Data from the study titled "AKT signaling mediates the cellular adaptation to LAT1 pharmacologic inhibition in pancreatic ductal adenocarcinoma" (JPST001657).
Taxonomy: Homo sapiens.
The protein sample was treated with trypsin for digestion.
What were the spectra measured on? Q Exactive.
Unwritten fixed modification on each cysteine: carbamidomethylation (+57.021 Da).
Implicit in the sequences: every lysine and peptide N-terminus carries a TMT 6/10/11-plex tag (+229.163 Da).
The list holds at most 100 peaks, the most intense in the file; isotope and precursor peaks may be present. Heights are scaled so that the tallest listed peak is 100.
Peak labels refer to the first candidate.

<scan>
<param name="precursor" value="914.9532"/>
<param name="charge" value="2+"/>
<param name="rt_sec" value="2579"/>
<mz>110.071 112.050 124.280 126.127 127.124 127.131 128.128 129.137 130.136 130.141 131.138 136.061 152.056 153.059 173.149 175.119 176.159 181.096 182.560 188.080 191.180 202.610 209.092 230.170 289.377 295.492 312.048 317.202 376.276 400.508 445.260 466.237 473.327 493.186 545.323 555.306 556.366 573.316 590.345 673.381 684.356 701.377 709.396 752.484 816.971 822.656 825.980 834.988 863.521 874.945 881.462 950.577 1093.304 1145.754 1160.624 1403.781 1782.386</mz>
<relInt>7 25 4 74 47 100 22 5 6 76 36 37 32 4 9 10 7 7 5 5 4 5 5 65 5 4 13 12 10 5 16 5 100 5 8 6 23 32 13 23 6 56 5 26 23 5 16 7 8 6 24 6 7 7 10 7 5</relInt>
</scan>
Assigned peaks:
ion	m/z
y1 +K	376.276
y2 +P	473.327
b1 +S	317.202
b2 +Q	445.260
b3 +Q	573.316
b4 +Q	701.377
y3-98	556.366
y5-98	752.484
b3-18	555.306
b4-17	684.356
b6-98	881.462
a3	545.323
a4	673.381
intact tag	230.170
reporter	126.127
reporter	127.124
reporter	127.131
reporter	128.128
reporter	129.137
reporter	130.136
reporter	130.141
reporter	131.138
Best hit: SQQQPT(ph)PVT(ph)PK
Match probability: 99%
Elemental formula: C68[13C]8H129N17[15N]2O28P2
Calculated mass: 1827.8939 Da
Precursor error: -1.1 ppm
Matched intensity: 70%
Cleavages seen: 6 of 10
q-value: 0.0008
Neutral mass: 1827.892 Da
Order not shown by the fragments: P5-T9